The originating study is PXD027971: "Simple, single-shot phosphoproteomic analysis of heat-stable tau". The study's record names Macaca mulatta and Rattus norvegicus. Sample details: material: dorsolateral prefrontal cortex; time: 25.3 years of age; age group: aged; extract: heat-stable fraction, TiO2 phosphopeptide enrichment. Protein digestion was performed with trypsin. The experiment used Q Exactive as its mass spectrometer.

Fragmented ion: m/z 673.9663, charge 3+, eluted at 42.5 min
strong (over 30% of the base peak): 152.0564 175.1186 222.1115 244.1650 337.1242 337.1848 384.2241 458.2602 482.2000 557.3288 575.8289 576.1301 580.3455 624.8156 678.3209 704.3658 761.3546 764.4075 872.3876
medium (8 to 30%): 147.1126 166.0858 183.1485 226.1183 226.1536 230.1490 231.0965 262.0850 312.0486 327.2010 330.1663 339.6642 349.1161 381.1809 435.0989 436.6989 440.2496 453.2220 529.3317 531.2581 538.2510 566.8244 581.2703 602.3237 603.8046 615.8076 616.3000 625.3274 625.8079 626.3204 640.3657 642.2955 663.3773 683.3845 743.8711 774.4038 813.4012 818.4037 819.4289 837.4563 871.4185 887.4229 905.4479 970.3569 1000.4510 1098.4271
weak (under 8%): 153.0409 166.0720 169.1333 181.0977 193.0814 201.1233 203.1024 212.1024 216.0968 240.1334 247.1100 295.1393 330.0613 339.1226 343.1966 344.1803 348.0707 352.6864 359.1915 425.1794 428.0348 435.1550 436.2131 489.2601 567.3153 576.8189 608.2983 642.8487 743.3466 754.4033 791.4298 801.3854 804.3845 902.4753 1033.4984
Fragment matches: y1 +K 147.1126 | y2 +P 244.1650 | y3 +T[Phospho] 425.1794 | y4 +G 482.2000 | y5 +V 581.2703 | y6 +P 678.3209 | y6(2+) 339.6642 | b2 +KT 230.1490 | b3 +E 359.1915 | b4 +V 458.2602 | b5 +V 557.3288 | b6 +M[Oxidation] 704.3658 | b6(2+) 352.6864 | b7 +N 818.4037 | b8(2+) +S 453.2220 | b9 +Q 1033.4984 | y2-18 226.1536 | y3-98 327.2010 | y4-98 384.2241 | y6-98 580.3455 | y7-98 761.3546 | y7-98(2+) 381.1809 | y9-17 1098.4271 | b4-18 440.2496 | b6-64 640.3657 | b7-64 754.4033 | b7-17 801.3854 | b8-18 887.4229 | a5 529.3317 | int(TEV) 330.1663 | int(M[Oxidation]NS) 349.1161
Candidates:
1. KTEVVM[Oxidation]NSQQT[Phospho]PVGT[Phospho]PK: almost certain, 99%
Calculated monoisotopic mass: 2018.8785 Da | Mass error: -0.7 ppm | Explained intensity: 39% | Bond coverage: 14 of 16 | Order not shown by the fragments: K1-T2, Q10-T11